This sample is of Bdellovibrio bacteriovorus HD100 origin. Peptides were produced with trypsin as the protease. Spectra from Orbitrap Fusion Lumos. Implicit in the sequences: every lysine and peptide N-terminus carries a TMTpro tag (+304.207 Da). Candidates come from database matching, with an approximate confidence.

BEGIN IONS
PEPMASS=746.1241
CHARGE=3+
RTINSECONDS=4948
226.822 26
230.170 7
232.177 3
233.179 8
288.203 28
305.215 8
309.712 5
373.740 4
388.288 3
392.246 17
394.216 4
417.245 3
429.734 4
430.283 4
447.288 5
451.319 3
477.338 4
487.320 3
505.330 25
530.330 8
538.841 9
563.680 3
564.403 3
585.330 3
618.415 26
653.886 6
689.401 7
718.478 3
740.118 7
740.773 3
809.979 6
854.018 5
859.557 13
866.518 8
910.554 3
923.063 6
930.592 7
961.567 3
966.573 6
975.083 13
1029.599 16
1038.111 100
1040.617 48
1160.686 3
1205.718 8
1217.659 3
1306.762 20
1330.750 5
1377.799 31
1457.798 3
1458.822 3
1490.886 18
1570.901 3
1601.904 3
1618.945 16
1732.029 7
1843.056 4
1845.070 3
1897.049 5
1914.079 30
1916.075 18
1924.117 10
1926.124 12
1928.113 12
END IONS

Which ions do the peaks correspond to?
m/z 288.203: y2
m/z 417.245: y3
m/z 530.330: y4
m/z 538.841: y6 2+
m/z 1205.718: y7
m/z 1306.762: y8
m/z 653.886: y8 2+
m/z 1377.799: y9
m/z 689.401: y9 2+
m/z 1490.886: y10
m/z 1618.945: y11
m/z 809.979: y11 2+
m/z 1732.029: y12
m/z 866.518: y12 2+
m/z 923.063: y13 2+
m/z 392.246: b1
m/z 505.330: b2
m/z 618.415: b3
m/z 859.557: b5
m/z 930.592: b6
m/z 1160.686: b8
m/z 854.018: b10 2+
m/z 910.554: b11 2+
m/z 975.083: b12 2+
m/z 1601.904: y11-NH3
m/z 487.320: b2-H2O
m/z 966.573: b12-NH3 2+
m/z 477.338: a2
m/z 740.118: parent-H2O 3+
m/z 305.215: intact tag

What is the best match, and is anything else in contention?
SLLQIATENKLEIR
Estimated probability: 0.99

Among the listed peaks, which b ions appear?
b1, b2, b3, b5, b6, b8, b10, b11 and b12.

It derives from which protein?
2Fe-2S ferredoxin-type domain-containing protein (Bd1190, Q6MNQ1), residues 19 to 32.